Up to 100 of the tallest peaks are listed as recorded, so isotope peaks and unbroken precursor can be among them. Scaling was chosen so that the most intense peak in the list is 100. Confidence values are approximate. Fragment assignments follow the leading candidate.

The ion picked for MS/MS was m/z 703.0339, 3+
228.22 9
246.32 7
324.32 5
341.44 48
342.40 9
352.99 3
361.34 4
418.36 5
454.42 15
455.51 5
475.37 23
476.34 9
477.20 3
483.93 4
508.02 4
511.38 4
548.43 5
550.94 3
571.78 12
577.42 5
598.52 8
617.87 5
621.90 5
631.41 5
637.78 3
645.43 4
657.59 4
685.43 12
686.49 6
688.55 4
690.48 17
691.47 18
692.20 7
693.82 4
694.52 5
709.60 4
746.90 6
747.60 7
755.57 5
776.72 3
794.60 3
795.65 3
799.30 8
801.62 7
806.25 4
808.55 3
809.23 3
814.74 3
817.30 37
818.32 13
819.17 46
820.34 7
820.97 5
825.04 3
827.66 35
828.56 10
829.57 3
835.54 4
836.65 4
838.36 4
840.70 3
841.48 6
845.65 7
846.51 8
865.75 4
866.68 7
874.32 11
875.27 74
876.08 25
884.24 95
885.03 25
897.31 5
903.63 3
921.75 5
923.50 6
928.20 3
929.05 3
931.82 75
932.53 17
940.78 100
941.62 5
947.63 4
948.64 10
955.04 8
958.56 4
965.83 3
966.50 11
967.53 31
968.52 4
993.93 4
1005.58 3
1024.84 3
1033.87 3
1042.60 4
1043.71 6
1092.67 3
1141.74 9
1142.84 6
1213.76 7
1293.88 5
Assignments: 246.32 [y2]; 361.34 [y3]; 418.36 [y4]; 475.37 [y5]; 690.48 [y7]; 966.50 [y9]; 657.59 [y12^2+]; 755.57 [y14^2+]; 827.66 [y16^2+]; 884.24 [y17^2+]; 940.78 [y18^2+]; 228.22 [b2]; 341.44 [b3]; 454.42 [b4]; 511.38 [b5]; 598.52 [b6]; 794.60 [b8]; 1042.60 [b10]; 1141.74 [b11]; 571.78 [b11^2+]; 817.30 [b15^2+]; 874.32 [b17^2+]; 931.82 [b18^2+]; 948.64 [y9-18]; 875.27 [y17-18^2+]; 455.51 [b4 13C]; 476.34 [y5 13C]; 1142.84 [b11 13C]
Sequences that fit: {"NLIIGSPVTFVFENTGGDAR": "98%"}
Formula: C94H147N25O30 | Intensity explained: 57% | Cleavages seen: 13 of 19 | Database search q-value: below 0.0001 | Precursor neutral mass: 2106.080 Da | Order not fixed by the main ion series: N1-L2, P7-V8, T9-F10, F12-E13, N14-T15, A19-R20

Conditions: Species listed for the study: Bathymodiolus thermophilus and Bathymodiolus azoricus. Conditions of this sample: material: gill tissue. The protease here was trypsin. Low-resolution MS/MS; allow 0.5 m/z on fragment masses.